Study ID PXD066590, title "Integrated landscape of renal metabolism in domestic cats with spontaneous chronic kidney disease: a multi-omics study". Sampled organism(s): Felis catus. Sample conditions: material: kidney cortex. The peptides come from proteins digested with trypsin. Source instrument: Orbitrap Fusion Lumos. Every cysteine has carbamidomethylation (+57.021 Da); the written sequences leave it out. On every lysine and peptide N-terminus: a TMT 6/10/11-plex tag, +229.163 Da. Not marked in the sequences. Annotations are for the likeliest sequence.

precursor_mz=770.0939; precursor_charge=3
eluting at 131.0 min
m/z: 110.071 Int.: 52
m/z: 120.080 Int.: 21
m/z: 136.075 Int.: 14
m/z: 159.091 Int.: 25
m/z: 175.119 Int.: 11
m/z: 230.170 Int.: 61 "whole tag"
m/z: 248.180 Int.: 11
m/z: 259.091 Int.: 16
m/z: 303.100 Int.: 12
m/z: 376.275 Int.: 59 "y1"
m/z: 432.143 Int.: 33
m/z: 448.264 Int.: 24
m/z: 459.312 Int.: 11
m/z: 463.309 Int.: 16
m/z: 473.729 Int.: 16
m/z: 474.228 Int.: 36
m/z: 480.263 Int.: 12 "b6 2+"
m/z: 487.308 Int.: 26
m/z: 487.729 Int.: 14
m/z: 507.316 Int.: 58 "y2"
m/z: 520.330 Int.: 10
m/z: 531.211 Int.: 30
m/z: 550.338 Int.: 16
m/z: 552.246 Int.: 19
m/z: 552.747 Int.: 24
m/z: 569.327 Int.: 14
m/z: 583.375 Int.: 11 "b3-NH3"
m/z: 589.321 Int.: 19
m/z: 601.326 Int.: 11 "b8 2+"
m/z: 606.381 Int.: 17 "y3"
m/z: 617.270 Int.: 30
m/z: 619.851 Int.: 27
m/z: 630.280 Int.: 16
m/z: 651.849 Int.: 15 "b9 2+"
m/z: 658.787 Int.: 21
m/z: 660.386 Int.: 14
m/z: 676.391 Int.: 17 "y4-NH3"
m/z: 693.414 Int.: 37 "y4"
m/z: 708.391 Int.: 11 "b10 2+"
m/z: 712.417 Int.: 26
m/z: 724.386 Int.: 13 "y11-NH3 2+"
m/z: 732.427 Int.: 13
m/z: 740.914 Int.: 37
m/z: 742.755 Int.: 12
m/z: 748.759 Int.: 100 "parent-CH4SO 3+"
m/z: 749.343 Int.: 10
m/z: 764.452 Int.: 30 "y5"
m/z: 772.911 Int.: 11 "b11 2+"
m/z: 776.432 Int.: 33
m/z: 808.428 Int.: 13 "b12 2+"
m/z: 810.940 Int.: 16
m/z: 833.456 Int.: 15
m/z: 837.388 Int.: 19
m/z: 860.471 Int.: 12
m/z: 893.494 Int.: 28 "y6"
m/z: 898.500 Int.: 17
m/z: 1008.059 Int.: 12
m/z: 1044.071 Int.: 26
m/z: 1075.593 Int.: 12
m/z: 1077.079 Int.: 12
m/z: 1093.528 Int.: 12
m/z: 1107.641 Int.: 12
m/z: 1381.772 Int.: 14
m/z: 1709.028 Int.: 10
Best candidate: TIRPM[Oxidation]DIETIEASVMK (high, 99%)
PTMs: oxidation on M5; Chemical formula: C94[13C]8H176N22[15N]2O31S2; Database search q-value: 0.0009; From protein: Pyruvate dehydrogenase E1 component subunit beta (PDHB, A0ABI7YSZ8); Protein's organism: Felis catus; Stretches of unproven order: T1-D6, I7-E8